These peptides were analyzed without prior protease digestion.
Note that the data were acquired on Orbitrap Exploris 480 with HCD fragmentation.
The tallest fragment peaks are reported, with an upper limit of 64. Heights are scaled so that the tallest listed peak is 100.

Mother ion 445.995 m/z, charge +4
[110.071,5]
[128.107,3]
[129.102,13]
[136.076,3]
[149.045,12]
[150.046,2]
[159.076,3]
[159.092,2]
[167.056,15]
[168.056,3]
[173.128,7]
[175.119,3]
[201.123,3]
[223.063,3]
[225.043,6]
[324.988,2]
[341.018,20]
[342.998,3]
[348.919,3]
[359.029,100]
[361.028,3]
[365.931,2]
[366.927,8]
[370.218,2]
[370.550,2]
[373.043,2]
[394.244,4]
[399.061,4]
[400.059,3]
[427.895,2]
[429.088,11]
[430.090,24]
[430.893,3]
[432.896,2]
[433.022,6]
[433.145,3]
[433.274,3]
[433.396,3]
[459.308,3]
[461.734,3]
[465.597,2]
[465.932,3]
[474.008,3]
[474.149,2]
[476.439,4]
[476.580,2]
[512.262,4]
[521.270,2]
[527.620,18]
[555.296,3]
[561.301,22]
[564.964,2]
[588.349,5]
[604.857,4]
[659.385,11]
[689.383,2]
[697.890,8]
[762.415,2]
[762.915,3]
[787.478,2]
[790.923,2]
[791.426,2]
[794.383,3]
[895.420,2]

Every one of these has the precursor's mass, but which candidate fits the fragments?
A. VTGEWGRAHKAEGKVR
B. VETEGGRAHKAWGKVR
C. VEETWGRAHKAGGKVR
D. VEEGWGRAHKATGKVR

Select A (VTGEWGRAHKAEGKVR). Ion matches (b and y): 14 for A, 4 for B, 3 for C and 4 for D.

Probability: 99%
What each peak is: y(1) at 175.119, y(4) at 459.308, y(5) at 588.349, y(6) at 659.385, y(7) at 787.478, y(7)^2+ at 394.244, y(11)^2+ at 604.857, y(12)^2+ at 697.890, y(12)^3+ at 465.597, y(13)^2+ at 762.415, y(14)^2+ at 790.923, y(14)^3+ at 527.620, y(15)^3+ at 561.301, b(2) at 201.123, y(12)-17^2+ at 689.383, a(2) at 173.128, Imm-H at 110.071, Imm-W at 159.092, y(12)^3+ iso1 at 465.932, y(13)^2+ iso1 at 762.915, y(14)^2+ iso1 at 791.426